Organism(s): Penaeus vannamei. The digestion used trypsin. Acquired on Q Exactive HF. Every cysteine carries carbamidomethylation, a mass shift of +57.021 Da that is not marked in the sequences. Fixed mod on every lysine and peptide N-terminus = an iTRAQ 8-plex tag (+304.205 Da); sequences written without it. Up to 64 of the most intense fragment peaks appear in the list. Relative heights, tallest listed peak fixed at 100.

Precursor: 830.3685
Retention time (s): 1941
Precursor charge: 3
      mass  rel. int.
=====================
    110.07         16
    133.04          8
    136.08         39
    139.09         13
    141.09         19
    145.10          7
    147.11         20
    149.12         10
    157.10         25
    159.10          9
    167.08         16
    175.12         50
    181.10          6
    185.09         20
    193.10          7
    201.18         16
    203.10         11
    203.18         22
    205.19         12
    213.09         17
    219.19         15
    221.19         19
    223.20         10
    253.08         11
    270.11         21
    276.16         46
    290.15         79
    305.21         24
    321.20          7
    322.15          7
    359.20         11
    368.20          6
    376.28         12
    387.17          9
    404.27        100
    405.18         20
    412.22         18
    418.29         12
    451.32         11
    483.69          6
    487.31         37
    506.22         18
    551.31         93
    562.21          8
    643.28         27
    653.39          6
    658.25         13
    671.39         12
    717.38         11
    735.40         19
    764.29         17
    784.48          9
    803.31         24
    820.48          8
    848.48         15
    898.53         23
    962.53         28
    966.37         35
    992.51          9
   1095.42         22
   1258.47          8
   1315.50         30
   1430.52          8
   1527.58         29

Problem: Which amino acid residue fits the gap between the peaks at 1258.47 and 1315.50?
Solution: Subtraction gives 57.03, which matches the residue mass of glycine (G) (57.02).

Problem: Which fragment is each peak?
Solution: 175.12 -> y1 +R | 290.15 -> y2 +D | 405.18 -> y3 +D | 506.22 -> y4 +T | 643.28 -> y5 +H | 322.15 -> y5(2+) | 803.31 -> y6 +C | 966.37 -> y7 +Y | 483.69 -> y7(2+) | 1095.42 -> y8 +E | 1258.47 -> y9 +Y | 1315.50 -> y10 +G | 658.25 -> y10(2+) | 1430.52 -> y11 +D | 1527.58 -> y12 +P | 764.29 -> y12(2+) | 404.27 -> b1 +V | 551.31 -> b2 +M(+15.99) | 735.40 -> b4 +PS | 848.48 -> b5 +I | 962.53 -> b6 +N | 387.17 -> y3-H2O | 717.38 -> b4-H2O | 784.48 -> b5-CH4SO | 898.53 -> b6-CH4SO | 376.28 -> a1 | 157.10 -> int. PS-CO | 167.08 -> int. PS-H2O | 185.09 -> int. PS | 213.09 -> int. PD | 270.11 -> int. PDG | 412.22 -> int. PSIN | 562.21 -> int. YCHT | 110.07 -> H immonium | 133.04 -> C(cam) immonium | 136.08 -> Y immonium

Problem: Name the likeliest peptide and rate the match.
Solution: VM(+15.99)PSINPDGYEYCHTDDR
Assignment confidence: secure, 99%

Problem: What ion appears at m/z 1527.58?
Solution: That's y12 at m/z 1527.58, in other words the last 12 residues (PDGYEYCHTDDR), charge 1+.

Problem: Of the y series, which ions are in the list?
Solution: y1, y2, y3, y4, y5, y6, y7, y8, y9, y10, y11 and y12.

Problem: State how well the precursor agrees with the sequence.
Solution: Theoretical m/z = 830.3720, thus error = -4.2 ppm.